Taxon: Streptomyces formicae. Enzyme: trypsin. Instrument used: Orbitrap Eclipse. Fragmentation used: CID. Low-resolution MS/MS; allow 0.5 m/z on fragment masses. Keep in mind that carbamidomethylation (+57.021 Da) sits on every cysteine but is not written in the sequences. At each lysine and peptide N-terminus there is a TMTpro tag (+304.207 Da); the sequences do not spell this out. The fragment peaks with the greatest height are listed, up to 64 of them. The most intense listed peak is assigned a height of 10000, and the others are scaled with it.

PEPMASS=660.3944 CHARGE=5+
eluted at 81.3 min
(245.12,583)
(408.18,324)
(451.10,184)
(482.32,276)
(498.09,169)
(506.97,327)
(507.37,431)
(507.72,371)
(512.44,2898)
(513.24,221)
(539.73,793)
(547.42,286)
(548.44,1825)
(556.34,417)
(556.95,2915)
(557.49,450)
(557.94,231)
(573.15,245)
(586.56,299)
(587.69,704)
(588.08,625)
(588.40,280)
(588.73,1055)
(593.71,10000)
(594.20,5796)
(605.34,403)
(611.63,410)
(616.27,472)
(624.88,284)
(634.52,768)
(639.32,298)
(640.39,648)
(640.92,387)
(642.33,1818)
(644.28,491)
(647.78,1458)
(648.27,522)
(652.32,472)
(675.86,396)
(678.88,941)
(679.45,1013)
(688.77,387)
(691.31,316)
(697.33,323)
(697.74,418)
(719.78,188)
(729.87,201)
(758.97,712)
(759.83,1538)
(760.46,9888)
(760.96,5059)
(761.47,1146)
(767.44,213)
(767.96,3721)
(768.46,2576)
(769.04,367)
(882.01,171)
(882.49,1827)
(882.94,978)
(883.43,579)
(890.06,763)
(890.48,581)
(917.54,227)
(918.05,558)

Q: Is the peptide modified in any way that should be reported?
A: Yes, it is modified: oxidation on M9.

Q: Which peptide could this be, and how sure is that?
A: LVYKPFYPM[Oxidation]PSAALKDPK, 99%

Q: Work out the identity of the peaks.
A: y2 +PK = 548.44, y9 2+ = 767.96, y9 3+ = 512.44, y11 2+ +PM[Oxidation] = 890.06, y11 3+ = 593.71, b4 2+ = 556.95, b6 2+ +PF = 678.88, b7 2+ +Y = 760.46, b9 2+ +PM[Oxidation] = 882.49

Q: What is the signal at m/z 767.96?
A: Ion y9 2+ is the peak at m/z 767.96: the last 9 residues (PSAALKDPK), charge 2+.

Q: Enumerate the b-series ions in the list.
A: b4, b6, b7 and b9.

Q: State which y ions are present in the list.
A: y2, y9 and y11.